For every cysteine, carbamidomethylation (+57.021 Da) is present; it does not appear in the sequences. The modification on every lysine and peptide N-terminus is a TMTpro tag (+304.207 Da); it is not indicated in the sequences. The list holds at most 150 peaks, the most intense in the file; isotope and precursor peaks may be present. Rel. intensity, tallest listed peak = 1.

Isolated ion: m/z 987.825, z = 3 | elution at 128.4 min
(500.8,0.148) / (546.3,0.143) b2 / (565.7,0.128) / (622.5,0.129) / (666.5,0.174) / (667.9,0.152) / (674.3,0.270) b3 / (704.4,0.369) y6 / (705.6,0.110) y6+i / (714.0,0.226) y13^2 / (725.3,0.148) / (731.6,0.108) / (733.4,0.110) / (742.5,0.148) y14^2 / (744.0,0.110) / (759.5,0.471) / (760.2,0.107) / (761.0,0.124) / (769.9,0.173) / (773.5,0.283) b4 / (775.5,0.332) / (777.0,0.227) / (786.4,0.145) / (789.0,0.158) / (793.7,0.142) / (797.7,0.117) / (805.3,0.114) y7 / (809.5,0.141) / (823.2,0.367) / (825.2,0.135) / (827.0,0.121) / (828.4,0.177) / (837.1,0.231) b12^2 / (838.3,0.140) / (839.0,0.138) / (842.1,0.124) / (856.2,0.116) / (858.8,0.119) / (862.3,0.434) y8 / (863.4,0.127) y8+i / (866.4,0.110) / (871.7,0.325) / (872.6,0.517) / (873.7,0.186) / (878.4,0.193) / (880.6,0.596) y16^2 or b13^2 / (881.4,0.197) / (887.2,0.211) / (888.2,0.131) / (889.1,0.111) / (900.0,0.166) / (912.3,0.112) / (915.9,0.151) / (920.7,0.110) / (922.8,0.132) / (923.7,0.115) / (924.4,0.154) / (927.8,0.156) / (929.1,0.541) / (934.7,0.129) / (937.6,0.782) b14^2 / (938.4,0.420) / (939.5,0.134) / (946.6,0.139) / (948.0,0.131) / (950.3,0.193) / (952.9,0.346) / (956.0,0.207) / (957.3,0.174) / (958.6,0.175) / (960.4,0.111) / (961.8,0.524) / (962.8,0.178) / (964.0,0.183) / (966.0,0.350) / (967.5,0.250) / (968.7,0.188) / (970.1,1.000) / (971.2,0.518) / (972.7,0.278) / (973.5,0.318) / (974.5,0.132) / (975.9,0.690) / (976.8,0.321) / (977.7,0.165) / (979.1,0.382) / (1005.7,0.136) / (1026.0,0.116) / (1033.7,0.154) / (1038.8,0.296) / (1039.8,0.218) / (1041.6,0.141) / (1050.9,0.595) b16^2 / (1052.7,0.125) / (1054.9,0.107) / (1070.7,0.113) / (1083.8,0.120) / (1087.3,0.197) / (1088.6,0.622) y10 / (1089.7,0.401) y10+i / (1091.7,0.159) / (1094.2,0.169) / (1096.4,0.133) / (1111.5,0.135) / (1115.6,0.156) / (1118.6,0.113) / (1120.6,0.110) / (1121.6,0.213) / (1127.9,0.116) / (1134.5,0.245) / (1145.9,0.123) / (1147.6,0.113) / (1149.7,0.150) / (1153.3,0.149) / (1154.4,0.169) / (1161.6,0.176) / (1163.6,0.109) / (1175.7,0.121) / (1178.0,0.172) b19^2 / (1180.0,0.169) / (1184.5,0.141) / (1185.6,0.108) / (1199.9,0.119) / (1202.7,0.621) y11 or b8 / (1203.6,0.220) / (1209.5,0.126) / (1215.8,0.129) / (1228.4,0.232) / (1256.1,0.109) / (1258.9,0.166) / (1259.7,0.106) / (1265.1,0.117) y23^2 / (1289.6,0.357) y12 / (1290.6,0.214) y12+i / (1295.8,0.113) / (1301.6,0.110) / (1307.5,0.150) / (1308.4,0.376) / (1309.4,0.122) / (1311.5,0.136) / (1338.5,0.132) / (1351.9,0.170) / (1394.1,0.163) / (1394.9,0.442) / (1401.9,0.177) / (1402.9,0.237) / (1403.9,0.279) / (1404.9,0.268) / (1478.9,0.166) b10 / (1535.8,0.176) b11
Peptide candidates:
  QIQVNISDFEGHSNPEGTPVFADR [0.99]
Modifications: only the fixed ones | Intensity explained: 23% | Bond coverage: 12 of 23 | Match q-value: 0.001 | From protein: Centrosome-associated protein ALMS1 (ALMS1, Q8TCU4) | Location: 3157-3180 | Neutral mass: 2960.453 Da

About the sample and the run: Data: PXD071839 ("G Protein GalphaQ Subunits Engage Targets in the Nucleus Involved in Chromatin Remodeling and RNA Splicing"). The origin of the sample is Homo sapiens. Proximity labeling screen to identify signaling partners of the G protein alpha subunit Galphaq in HEK293A cells using TurboID fused to wild-type or constitutively active (Q209L) Galphaq, with a plasma membrane-targeted TurboID-CaaX as a non-specific control, each in triplicate. Biotinylated proteins were captured by streptavidin and quantified by TMT10plex multiplexed LC-MS/MS. Recorded for this sample: strain: HEK293A; material: cells; extract: streptavidin pulldown of biotinylated proteins; multiplexed conditions: Galphaq(Q209L)-TurboID, Galphaq(wild type)-TurboID, TurboID-CaaX control. Peptides were produced with trypsin as the protease. Instrument: Orbitrap Fusion, CID. Fragments were measured at unit resolution, so match them within 0.5 m/z.